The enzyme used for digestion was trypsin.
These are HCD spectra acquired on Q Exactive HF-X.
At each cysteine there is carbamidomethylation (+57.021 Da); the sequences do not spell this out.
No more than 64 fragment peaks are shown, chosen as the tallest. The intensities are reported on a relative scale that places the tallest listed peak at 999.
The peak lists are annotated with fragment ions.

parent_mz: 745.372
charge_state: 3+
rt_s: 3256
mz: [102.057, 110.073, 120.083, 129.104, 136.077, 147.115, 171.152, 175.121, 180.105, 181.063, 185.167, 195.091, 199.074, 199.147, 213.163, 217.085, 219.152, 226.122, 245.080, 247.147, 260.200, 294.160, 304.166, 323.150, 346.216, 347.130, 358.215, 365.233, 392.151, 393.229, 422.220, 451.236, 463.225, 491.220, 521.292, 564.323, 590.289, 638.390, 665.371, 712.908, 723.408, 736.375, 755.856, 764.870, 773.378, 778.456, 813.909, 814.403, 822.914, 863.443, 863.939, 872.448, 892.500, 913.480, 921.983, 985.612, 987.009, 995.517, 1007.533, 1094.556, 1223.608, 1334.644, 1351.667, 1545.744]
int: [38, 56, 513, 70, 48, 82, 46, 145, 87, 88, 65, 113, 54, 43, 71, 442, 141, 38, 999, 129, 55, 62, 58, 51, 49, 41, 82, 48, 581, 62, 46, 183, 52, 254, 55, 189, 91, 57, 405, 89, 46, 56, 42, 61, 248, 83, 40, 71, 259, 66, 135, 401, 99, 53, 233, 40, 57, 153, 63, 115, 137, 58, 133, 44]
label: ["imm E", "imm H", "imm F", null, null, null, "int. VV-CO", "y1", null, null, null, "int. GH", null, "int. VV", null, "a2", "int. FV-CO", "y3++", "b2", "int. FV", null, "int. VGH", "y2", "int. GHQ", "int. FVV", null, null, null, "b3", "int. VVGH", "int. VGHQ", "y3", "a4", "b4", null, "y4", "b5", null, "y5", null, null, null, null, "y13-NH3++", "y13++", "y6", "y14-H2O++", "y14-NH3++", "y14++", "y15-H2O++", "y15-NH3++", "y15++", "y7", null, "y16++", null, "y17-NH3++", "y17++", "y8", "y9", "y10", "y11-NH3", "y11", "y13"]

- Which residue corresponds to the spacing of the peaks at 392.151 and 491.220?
  Subtraction gives 99.069, which matches the residue mass of valine (V) (99.068).

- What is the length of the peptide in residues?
  Residue count: 19.

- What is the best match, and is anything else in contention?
  DEFVVVGHQESDNLTLFER (99%)

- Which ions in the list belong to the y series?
  y1, y2, y3, y4, y5, y6, y7, y8, y9, y10, y11, y13, y14, y15, y16 and y17.

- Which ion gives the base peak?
  Peak at m/z 245.080, assigned b2: the first 2 residues (DE), charge 1+.

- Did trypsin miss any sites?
  Missed cleavages: none.